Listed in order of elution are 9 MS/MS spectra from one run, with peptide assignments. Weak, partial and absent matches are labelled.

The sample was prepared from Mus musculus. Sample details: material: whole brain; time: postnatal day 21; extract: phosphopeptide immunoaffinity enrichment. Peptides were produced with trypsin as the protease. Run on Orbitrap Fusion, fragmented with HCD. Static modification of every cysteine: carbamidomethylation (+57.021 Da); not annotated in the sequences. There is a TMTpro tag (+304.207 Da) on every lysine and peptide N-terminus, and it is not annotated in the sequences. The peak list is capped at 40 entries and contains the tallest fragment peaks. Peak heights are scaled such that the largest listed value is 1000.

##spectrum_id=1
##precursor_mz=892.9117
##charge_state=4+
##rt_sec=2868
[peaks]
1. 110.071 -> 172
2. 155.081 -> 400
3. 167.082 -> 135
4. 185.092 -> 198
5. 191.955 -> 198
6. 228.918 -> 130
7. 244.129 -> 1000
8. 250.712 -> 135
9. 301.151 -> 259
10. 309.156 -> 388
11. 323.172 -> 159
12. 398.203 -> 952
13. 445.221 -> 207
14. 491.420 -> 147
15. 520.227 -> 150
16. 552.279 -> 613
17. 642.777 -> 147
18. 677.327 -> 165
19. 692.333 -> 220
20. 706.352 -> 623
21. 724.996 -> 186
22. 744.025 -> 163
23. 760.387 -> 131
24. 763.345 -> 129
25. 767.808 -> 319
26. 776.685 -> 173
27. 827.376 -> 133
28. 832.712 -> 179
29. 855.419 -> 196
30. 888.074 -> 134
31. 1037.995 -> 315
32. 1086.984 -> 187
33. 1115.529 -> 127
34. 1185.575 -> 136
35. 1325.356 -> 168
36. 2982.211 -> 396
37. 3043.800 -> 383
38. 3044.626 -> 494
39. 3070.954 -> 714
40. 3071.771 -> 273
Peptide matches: {"RDS(+79.97)DMASHIQQPGGHGNPGPAPSPSPGPGPGPGA": "moderate, 65%", "RDSDMAS(+79.97)HIQQPGGHGNPGPAPSPSPGPGPGPGA": "very low, 25%"}
Source protein: Asc-type amino acid transporter 1 (Slc7a10, P63115)
Ion assignments (first sequence):
110.07: immonium H
155.08: int PG
167.08: int PS-H2O
185.09: int PS
244.13: y3
301.15: y4
309.16: int PGPG
323.17: int PGPA
398.20: y5
520.23: int PGGHGN
552.28: y7
642.78: b8++
706.35: y9
725.00: b17+++
760.39: b4-H3PO4
763.35: b10++
827.38: b11++
855.42: b13-H3PO4++
1038.00: b17-H3PO4++
1086.98: b17++

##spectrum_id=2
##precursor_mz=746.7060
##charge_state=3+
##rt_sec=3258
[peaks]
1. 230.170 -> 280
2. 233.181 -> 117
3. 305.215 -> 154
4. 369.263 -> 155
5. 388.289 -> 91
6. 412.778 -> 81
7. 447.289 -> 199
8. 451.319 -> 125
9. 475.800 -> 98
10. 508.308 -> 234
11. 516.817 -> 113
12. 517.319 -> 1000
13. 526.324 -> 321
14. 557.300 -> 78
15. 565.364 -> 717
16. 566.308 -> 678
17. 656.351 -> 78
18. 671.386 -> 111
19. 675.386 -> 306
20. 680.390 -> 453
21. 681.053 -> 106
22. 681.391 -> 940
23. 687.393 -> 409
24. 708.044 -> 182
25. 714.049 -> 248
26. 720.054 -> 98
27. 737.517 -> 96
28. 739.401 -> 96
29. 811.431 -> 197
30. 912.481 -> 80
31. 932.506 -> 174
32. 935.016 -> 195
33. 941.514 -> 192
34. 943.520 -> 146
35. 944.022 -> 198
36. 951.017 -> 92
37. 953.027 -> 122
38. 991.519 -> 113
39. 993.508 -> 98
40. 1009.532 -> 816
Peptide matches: no reliable match

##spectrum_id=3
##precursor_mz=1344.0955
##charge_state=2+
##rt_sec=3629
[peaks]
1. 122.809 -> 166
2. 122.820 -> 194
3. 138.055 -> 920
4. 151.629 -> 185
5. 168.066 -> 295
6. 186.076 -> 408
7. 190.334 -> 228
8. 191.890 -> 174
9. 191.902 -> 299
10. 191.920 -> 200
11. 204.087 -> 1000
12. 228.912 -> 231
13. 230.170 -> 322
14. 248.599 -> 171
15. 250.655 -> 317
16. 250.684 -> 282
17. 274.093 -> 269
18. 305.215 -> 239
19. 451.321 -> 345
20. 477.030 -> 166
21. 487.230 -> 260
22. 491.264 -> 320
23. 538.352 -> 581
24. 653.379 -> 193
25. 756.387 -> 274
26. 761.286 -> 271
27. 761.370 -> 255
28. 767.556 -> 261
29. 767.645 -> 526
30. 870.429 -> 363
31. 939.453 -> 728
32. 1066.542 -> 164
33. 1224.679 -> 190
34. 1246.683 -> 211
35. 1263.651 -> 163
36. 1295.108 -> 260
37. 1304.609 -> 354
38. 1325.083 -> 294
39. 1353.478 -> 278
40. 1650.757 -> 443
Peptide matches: {"SNSYNS(+79.97)PGGGGGSDYSYDSK": "high, 90%"}
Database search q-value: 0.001 | Source protein: Interleukin enhancer-binding factor 3 (Ilf3, Q9Z1X4)
Ion assignments:
305.22: cleaved tag
451.32: y1
538.35: y2
653.38: y3
756.39: b4
870.43: b5
939.45: b6-H3PO4
1066.54: y6
1295.11: precursor-H3PO4++
1650.76: y14

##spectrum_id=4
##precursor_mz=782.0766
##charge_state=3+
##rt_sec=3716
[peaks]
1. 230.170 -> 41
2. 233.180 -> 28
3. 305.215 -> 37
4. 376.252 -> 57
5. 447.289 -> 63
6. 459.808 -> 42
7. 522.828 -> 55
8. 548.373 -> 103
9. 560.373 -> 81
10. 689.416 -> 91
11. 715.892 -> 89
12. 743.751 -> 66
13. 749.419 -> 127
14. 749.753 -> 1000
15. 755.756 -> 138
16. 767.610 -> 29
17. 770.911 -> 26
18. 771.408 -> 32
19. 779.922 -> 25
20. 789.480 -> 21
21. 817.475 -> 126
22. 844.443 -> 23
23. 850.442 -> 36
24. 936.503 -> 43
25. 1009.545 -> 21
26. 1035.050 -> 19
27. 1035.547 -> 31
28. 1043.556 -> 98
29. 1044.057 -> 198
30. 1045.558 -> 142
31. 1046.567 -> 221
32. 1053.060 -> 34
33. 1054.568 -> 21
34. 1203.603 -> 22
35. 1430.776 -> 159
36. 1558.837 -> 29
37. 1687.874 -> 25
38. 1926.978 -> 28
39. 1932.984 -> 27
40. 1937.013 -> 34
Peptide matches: {"S(+79.97)IAEQRSAAPRPPTGPPAR as its M+1 isotope": "low, 55%", "something unlisted": "low, 45%"}
Ion assignments:
715.89: y14++
770.91: y15-H2O++
771.41: y15-NH3++
779.92: y15++
844.44: y16++
936.50: y18++
1430.78: y14
1558.84: y15
1687.87: y16

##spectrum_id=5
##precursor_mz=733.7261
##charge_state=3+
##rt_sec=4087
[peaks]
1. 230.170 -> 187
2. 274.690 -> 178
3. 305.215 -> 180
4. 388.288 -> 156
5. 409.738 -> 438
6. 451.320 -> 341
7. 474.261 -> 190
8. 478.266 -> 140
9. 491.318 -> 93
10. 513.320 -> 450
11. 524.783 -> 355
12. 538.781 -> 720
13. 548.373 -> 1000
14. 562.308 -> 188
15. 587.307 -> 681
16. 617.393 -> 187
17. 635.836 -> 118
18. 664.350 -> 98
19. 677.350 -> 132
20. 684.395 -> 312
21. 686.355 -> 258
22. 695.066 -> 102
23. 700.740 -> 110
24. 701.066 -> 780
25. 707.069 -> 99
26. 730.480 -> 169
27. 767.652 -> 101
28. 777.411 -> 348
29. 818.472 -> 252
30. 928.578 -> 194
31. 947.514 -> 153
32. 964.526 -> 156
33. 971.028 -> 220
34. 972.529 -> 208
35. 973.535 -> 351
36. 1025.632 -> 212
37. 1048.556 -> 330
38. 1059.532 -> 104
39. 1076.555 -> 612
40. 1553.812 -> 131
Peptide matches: {"RLEDEQ(+0.98)PPT(+79.97)LSPK": "high, 90%"}
Source protein: Calcium-activated potassium channel subunit alpha-1 (Kcnma1, Q08460)
Ion assignments:
274.69: y2++
305.22: cleaved tag
409.74: b4++
451.32: y1
474.26: b5++
513.32: y7-H3PO4++
538.78: b6++
548.37: y2
562.31: y7++
587.31: b7++
617.39: y3-H2O
635.84: b8++
677.35: b9-H3PO4++
701.07: precursor-H3PO4+++
730.48: y4-H2O
777.41: b11-H3PO4++
818.47: b4
928.58: y6-H3PO4
947.51: b5
1025.63: y7-H3PO4
1048.56: a6
1059.53: b6-NH3
1076.56: b6
1553.81: b11-H3PO4

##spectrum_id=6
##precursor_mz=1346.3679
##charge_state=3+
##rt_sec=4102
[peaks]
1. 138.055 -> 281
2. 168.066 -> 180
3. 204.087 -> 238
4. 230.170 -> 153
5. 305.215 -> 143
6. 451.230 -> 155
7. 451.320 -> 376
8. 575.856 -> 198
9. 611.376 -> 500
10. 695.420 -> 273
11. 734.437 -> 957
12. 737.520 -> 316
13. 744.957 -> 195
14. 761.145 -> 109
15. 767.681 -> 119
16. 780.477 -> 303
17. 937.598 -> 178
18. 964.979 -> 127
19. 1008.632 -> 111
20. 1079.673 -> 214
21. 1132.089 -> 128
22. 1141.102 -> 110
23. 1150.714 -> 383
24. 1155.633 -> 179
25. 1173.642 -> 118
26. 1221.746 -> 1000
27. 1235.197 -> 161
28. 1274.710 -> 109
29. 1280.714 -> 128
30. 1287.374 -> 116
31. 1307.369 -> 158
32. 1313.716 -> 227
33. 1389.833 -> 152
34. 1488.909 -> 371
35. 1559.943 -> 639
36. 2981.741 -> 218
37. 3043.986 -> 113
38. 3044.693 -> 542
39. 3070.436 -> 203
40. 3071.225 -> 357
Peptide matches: {"KAEAAAAPAVAPGPAQPGHVS(+79.97)PTPATTS(+79.97)PGEK as its M+1 isotope": "moderate, 80%", "KAEAAAAPAVAPGPAQPGHVS(+79.97)PTPAT(+79.97)TSPGEK as its M+1 isotope": "very low, 5%", "KAEAAAAPAVAPGPAQPGHVS(+79.97)PTPATT(+79.97)SPGEK as its M+1 isotope": "very low, 5%"}
Source protein: Numb-like protein (Numbl, O08919)
Ion assignments (first sequence):
305.22: cleaved tag
451.23: int PGPAQ
451.32: y1
575.86: b6++
611.38: b7++
695.42: b9++
734.44: y4
737.52: b1
744.96: b10++
780.48: b11++
937.60: b3
964.98: y16-H3PO4++
1008.63: b4
1079.67: b5
1150.71: b6
1173.64: y9-H3PO4
1221.75: b7
1235.20: b21-H3PO4++
1274.71: y10-H3PO4
1389.83: b9
1488.91: b10
1559.94: b11

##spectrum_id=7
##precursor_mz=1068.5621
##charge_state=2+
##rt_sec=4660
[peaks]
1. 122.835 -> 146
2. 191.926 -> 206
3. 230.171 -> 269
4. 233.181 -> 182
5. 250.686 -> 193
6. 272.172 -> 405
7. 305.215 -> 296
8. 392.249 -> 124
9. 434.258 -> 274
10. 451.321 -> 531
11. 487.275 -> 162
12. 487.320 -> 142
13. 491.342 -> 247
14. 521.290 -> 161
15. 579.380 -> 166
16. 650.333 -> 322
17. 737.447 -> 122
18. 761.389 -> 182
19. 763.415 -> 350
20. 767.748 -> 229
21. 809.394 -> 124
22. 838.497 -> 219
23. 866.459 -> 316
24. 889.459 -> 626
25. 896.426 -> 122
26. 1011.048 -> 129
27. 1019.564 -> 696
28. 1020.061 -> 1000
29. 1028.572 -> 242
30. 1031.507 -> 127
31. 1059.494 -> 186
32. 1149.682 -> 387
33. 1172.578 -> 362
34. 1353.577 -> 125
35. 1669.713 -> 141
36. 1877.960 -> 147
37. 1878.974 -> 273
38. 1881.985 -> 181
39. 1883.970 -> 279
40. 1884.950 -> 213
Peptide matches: {"ESELGS(+79.97)PTLTSAQK": "very high, 99%"}
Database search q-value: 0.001 | Source protein: Tetratricopeptide repeat, ankyrin repeat and coiled-coil containing 2 (Tanc2, A0A140LJD2)
Ion assignments:
305.22: cleaved tag
434.26: b1
451.32: y1
521.29: b2
579.38: y2
650.33: b3
737.45: y4
763.42: b4
838.50: y5
889.46: b6-H3PO4
1019.56: precursor-H3PO4++
1020.06: precursor-H3PO4++ isotope
1149.68: y8

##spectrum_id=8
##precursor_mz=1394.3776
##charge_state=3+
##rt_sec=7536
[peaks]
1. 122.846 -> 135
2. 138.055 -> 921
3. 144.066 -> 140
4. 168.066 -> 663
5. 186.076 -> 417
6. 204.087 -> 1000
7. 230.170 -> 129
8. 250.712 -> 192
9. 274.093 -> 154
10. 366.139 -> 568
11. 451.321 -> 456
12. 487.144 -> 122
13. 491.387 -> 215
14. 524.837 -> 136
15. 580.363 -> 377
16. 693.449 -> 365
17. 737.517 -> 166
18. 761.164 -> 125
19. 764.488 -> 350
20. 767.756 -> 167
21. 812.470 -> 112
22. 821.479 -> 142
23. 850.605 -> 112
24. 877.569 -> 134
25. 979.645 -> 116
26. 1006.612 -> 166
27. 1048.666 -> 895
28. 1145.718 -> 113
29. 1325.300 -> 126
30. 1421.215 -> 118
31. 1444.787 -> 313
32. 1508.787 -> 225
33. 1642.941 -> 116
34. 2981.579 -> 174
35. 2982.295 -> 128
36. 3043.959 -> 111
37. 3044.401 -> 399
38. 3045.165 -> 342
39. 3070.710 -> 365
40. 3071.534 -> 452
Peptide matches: {"KLES(+79.97)PPPSTNPFLEDETTPEM(+15.99)EELALEK as its M+1 isotope": "high, 90%"}
Source protein: Vacuolar protein sorting-associated protein 53 homolog (Vps53, Q8CCB4)
Ion assignments:
451.32: y1
524.84: b4-H3PO4++
580.36: y2
693.45: y3
737.52: b1
764.49: y4
821.48: b10-H3PO4++
850.61: b2
877.57: y5
979.65: b3
1006.61: y6
1048.67: b4-H3PO4
1145.72: b5-H3PO4
1444.79: y10-CH4SO
1508.79: y10

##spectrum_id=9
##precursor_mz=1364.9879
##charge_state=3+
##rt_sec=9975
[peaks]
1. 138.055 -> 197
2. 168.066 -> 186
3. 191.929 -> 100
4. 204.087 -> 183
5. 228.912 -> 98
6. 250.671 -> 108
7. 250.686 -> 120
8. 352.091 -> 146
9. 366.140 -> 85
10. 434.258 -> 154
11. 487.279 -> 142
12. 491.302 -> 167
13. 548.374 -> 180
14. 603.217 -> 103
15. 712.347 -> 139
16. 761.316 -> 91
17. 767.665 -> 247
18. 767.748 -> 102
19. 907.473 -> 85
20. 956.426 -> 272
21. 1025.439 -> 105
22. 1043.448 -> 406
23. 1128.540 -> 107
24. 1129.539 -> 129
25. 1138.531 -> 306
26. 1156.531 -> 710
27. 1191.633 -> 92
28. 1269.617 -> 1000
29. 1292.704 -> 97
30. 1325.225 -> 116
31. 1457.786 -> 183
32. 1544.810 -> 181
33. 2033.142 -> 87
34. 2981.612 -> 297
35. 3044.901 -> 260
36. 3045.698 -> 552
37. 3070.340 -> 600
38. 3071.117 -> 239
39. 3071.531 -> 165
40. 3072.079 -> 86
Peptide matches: {"EYDEDSLIPSS(+79.97)PATETSDNISPVASPVHTGFLVSF": "low, 60%", "EYDEDSLIPS(+79.97)SPATETSDNISPVASPVHTGFLVSF": "very low, 10%", "EYDEDSLIPSSPATETS(+79.97)DNISPVASPVHTGFLVSF": "very low, 10%", "something unlisted": "very low, 20%"}
Ion assignments (first sequence):
352.09: int PSS(+79.97)
434.26: b1
712.35: b3
907.47: y8
956.43: b5
1025.44: b6-H2O
1043.45: b6
1128.54: a7
1129.54: a7 isotope
1138.53: b7-H2O
1156.53: b7
1269.62: b8
1457.79: y14
1544.81: y15
3070.34: b26-NH3